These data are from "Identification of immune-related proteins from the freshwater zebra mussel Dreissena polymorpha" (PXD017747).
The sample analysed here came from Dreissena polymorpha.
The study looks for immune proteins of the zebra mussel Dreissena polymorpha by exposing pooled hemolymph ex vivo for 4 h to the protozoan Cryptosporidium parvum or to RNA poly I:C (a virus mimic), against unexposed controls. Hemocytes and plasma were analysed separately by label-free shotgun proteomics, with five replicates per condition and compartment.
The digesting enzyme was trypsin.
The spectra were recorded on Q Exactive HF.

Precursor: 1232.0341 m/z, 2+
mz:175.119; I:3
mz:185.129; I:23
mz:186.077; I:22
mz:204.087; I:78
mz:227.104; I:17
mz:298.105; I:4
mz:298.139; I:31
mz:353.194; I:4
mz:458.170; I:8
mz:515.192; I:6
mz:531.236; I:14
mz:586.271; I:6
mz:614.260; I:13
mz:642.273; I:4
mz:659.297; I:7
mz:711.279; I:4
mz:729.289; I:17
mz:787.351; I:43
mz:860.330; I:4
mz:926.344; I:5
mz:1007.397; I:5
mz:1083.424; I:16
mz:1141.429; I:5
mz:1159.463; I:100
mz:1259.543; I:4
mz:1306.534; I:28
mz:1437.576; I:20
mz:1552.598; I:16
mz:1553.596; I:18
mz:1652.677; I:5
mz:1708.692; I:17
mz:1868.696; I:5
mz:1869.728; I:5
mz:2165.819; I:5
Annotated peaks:
185.129 → b2
227.104 → int. PE
298.139 → int. PEA
353.194 → y3-H2O
458.170 → int. PEAC[+57.0215]
515.192 → int. PEAC[+57.0215]G
531.236 → y4
614.260 → int. PEAC[+57.0215]GV
642.273 → y5-NH3
659.297 → y5
787.351 → y7
926.344 → y16-NH3 2+
1083.424 → y19 2+
1159.463 → y10
1306.534 → y11
1437.576 → y12
1552.598 → y13
1553.596 → y13 M+1
1708.692 → y15
What it could be:
1. ALLPEAC[+57.0215]GVDMFPC[+57.0215]DGAQC[+57.0215]HSK [99%]
PTMs: carbamidomethylation on C7, carbamidomethylation on C14 and carbamidomethylation on C19; Molecular formula: C102H159N29O34S4; Monoisotopic mass: 2462.0487 Da; Mass error: +2.0 ppm; Explained intensity: 69%